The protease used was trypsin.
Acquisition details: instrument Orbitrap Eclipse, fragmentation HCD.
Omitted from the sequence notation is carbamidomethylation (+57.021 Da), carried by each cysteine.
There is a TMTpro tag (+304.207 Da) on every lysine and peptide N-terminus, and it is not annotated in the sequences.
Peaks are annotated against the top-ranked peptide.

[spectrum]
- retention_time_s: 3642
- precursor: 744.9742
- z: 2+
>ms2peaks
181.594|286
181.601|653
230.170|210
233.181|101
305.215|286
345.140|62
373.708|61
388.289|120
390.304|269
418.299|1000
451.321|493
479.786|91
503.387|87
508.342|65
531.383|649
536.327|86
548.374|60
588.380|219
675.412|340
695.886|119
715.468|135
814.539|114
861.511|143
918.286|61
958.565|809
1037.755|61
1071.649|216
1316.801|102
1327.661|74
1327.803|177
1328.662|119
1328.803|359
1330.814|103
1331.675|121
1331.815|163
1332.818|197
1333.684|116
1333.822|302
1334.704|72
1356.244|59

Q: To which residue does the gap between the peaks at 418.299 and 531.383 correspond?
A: The residue mass of leucine or isoleucine (L/I) is 113.084, which matches the gap of 113.084.

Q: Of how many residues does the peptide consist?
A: Residue count: 8.

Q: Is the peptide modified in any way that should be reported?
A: None.

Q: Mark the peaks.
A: intact tag = 305.215; a1 = 390.304; b1 = 418.299; y1 = 451.321; y6^2 = 479.786; a2 = 503.387; b2 = 531.383; y7^2 = 536.327; y2 = 588.380; y3 = 675.412; b4 = 715.468; b5 = 814.539; y5 = 861.511; y6 = 958.565; y7 = 1071.649

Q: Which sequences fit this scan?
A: ILPSVSHK, probability 99%